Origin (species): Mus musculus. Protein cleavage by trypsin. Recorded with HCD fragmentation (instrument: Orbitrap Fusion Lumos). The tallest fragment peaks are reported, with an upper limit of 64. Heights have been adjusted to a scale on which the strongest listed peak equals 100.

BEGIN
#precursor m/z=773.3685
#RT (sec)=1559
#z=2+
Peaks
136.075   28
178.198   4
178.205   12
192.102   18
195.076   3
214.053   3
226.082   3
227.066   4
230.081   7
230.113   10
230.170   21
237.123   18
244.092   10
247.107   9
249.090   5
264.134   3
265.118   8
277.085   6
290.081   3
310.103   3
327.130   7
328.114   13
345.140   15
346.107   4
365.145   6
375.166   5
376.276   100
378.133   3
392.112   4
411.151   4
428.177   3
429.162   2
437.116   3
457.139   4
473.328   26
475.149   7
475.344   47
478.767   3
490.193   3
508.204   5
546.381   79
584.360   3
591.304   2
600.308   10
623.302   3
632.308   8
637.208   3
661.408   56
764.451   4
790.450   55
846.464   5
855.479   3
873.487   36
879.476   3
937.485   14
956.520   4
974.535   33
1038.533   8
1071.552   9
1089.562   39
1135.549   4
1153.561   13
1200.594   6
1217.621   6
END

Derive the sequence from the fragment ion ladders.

The precursor is at m/z 773.3685, its charge is 2+, and its neutral mass is 1544.722 Da.

y ladder (C-terminus first), start = water + proton (19.018):
y1 376.276: +357.258 = K(+229.16)
y2 475.344: +99.068 = V
y3 546.381: +71.037 = A
y4 661.408: +115.027 = D
y5 790.450: +129.042 = E
y6 937.485: +147.035 = M(+15.99)
y7 1038.533: +101.048 = T
y8 1153.561: +115.028 = D
From the end of the y ladder to the whole peptide (MH+): 392.17 = residues not identified by this step

b-ion series, N-terminus onward, starting at 1.007 (a proton):
b2 265.118: +264.111 = possibly T + Y
b4 508.204: +243.086 = possibly D + Q, or E + N, or G + W

Between the cleavages of b 265.118 and y 1153.561, by the precursor mass: 128.06 = Q

What the steps support is (264.111 Da)QDTM(+15.99)EDAVK(+229.16); they leave the rest open.

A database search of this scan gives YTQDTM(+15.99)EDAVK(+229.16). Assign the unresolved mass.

264.111 Da is YT, whose residues add up to 264.111.
Whole peptide: calculated 1544.723 Da, measured 1544.722.

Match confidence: 99%
Annotation: 136.075 [imm. Y], 230.113 [internal TQ], 230.170 [cleaved tag], 237.123 [a2+], 244.092 [internal QD], 247.107 [b2-H2O+], 249.090 [internal TM(+15.99)], 265.118 [b2+], 277.085 [internal M(+15.99)E], 327.130 [internal TQD-H2O], 345.140 [internal TQD], 375.166 [b3-H2O+], 376.276 [y1+], 378.133 [internal TM(+15.99)E], 392.112 [internal M(+15.99)ED], 475.344 [y2+], 490.193 [b4-H2O+], 508.204 [b4+], 546.381 [y3+], 632.308 [y9-H2O++], 661.408 [y4+], 790.450 [y5+], 873.487 [y6-CH4SO+], 937.485 [y6+], 974.535 [y7-CH4SO+], 1038.533 [y7+], 1089.562 [y8-CH4SO+], 1135.549 [y8-H2O+], 1153.561 [y8+], 1217.621 [y9-CH4SO+]